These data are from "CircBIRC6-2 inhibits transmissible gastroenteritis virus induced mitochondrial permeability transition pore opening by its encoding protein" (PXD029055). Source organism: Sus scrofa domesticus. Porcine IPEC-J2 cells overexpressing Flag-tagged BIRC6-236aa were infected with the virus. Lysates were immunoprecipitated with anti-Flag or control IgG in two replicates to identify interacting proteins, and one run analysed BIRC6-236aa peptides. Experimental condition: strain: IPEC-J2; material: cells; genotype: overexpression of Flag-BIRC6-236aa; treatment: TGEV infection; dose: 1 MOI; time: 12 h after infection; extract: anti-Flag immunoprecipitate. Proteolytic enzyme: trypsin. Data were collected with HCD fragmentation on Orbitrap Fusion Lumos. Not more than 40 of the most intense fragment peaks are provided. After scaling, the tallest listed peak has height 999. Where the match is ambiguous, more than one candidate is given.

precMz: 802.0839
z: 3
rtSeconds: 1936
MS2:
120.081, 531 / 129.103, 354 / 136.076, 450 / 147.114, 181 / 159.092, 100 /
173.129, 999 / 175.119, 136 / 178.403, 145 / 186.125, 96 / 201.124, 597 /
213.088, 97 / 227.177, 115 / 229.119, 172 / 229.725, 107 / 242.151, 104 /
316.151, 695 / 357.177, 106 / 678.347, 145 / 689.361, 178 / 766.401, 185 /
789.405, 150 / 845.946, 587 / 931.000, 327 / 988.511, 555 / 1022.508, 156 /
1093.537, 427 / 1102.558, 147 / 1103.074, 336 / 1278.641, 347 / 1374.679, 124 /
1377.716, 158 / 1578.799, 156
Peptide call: SLDLDGIIAEVK[Carbamidomethyl]AQYEEIANR (0.75)
Precursor neutral mass: 2403.230 Da
Ion assignments: a2+ = 173.129; b3+ = 316.151; b2+ = 201.124; y14++ = 845.946; y17++ = 988.511; imm(Y) = 136.076; y9+ = 1093.537; y10+ = 1278.641; y16++ = 931.000; y11++ = 689.361; int. LD = 229.119; y11+ = 1377.716; y8+ = 1022.508; y13++ = 789.405; y19++ = 1102.558; y1+ = 175.119; int. II = 227.177